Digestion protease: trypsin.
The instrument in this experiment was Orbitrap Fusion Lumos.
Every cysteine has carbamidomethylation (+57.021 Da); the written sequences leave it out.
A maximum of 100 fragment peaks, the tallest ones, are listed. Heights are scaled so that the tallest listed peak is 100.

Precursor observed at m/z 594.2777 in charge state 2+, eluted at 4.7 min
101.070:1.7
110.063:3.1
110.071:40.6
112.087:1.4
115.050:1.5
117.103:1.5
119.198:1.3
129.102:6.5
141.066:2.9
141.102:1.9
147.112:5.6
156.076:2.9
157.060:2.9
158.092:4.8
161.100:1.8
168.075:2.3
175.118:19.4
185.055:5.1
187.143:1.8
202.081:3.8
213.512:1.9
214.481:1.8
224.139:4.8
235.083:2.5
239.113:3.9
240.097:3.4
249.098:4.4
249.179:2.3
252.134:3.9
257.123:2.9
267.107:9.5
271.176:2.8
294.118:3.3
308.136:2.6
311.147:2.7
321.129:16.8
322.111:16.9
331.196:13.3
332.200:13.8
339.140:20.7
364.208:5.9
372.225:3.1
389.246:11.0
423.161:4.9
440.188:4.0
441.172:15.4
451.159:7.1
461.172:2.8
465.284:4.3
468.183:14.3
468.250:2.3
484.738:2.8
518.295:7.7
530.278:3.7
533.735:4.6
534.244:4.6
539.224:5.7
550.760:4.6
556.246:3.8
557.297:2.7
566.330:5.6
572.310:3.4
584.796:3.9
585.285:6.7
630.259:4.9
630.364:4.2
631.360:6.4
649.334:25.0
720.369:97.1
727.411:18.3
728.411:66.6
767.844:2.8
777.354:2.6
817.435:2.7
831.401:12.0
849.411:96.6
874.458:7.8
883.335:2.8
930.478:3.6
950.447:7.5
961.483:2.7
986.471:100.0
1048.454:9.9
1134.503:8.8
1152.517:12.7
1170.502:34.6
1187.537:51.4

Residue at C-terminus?
The residue is arginine (R).

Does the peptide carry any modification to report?
None.

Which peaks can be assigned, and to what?
110.071: imm H, 112.087: imm R-17, 158.092: y1-17, 175.118: y1, 185.055: b2-17, 202.081: b2, 239.113: int HE-28, 249.098: int HE-18, 267.107: int HE, 271.176: y2-17, 311.147: a3, 321.129: b3-18, 322.111: b3-17, 339.140: b3, 372.225: y3-17, 389.246: y3, 440.188: a4, 451.159: b4-17, 461.172: int EAME, 468.183: b4, 484.738: y8-18(2+), 518.295: y4, 539.224: b5, 550.760: y9(2+), 649.334: y5, 720.369: y6, 831.401: y7-18, 849.411: y7, 986.471: y8, 1187.537: precursor

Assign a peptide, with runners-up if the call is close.
SNHEAMETLR
Estimated probability: 99%
Not ruled out: nothing close

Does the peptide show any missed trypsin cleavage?
Missed sites: 0.

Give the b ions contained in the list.
b2, b3, b4 and b5.

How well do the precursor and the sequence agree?
m/z calculated: 594.2773. Resulting error: +0.7 ppm.

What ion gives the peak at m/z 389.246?
m/z: 389.246 | Ion: y3 | Description: the last 3 residues (TLR), charge 1+